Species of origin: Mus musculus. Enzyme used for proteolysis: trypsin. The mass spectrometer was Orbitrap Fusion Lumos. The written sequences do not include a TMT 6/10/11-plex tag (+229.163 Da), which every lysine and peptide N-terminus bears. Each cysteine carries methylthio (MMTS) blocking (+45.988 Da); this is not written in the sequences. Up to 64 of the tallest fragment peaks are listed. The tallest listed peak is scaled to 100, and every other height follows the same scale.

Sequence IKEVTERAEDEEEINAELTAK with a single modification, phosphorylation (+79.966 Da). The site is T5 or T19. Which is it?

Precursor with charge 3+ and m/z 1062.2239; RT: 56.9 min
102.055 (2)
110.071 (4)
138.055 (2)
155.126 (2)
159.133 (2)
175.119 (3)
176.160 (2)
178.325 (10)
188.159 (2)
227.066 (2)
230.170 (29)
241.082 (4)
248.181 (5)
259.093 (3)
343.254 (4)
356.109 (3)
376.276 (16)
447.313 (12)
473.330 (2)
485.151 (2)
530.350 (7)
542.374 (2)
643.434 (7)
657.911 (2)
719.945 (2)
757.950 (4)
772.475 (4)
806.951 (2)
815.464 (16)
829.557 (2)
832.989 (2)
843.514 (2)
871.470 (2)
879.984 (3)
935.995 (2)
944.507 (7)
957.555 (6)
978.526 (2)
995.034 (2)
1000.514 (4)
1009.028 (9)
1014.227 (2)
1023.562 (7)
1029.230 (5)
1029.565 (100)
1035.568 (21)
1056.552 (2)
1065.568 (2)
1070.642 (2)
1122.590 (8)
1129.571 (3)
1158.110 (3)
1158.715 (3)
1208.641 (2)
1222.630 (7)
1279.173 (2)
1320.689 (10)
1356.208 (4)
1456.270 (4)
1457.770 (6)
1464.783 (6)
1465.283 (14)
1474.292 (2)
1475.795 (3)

The site that agrees with b10++ at 815.464, b13++ at 1009.028 and b15++ at 1122.590 is T19 and not T5. The site of modification is T19; the peptide is IKEVTERAEDEEEINAELT[Phospho]AK.

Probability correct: 99%
What each peak is: immonium E = 102.06, tag ion = 230.17, int EE-H2O = 241.08, int EE = 259.09, b1+ = 343.25, y1+ = 376.28, y2+ = 447.31, y3-H3PO4+ = 530.35, y4-H3PO4+ = 643.43, b7++ = 657.91, b9++ = 757.95, y5-H3PO4+ = 772.48, b10-NH3++ = 806.95, b10++ = 815.46, b3+ = 829.56, y6-H3PO4+ = 843.51, b11-NH3++ = 871.47, b11++ = 879.98, b12-NH3++ = 936.00, b12++ = 944.51, y7-H3PO4+ = 957.56, b13-NH3++ = 1000.51, b13++ = 1009.03, p-H3PO4+++ = 1029.57, p-NH3+++ = 1056.55, b14++ = 1065.57, y8-H3PO4+ = 1070.64, b15++ = 1122.59, y18-H3PO4++ = 1129.57, b16++ = 1158.11, b6+ = 1158.72, b17++ = 1222.63, b18++ = 1279.17, b19-H3PO4++ = 1320.69, b20-H3PO4++ = 1356.21, y11-H3PO4+ = 1457.77